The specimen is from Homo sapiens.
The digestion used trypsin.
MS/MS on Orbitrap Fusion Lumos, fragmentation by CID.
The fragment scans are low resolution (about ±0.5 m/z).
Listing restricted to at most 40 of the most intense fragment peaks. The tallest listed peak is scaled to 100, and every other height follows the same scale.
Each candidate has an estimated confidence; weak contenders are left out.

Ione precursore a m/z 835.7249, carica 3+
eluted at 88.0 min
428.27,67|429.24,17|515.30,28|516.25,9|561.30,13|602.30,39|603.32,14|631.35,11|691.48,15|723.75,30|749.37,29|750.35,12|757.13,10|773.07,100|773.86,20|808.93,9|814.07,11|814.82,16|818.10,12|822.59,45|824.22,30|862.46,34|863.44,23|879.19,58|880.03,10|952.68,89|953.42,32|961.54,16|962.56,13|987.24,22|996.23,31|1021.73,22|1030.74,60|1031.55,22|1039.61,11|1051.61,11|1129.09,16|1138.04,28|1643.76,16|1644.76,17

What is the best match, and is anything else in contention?
1. (tmt)-APYTC(cam)GGDSDQYVLM(ox)SSPVGR 0.99

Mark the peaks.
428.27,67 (y4)|429.24,17 (y4 isotope)|515.30,28 (y5)|516.25,9 (y5 isotope)|561.30,13 (b3)|602.30,39 (y6)|603.32,14 (y6 isotope)|631.35,11 (unassigned)|691.48,15 (b11++)|723.75,30 (unassigned)|749.37,29 (y7)|750.35,12 (y7 isotope)|757.13,10 (unassigned)|773.07,100 (b12++)|773.86,20 (unassigned)|808.93,9 (unassigned)|814.07,11 (y15++)|814.82,16 (unassigned)|818.10,12 (unassigned)|822.59,45 (b13++)|824.22,30 (unassigned)|862.46,34 (y8)|863.44,23 (y8 isotope)|879.19,58 (b14++)|880.03,10 (unassigned)|952.68,89 (b15++)|953.42,32 (unassigned)|961.54,16 (y9)|962.56,13 (unassigned)|987.24,22 (unassigned)|996.23,31 (b16++)|1021.73,22 (unassigned)|1030.74,60 (b17-H2O++)|1031.55,22 (unassigned)|1039.61,11 (b17++)|1051.61,11 (b8)|1129.09,16 (unassigned)|1138.04,28 (unassigned)|1643.76,16 (b13)|1644.76,17 (b13 isotope)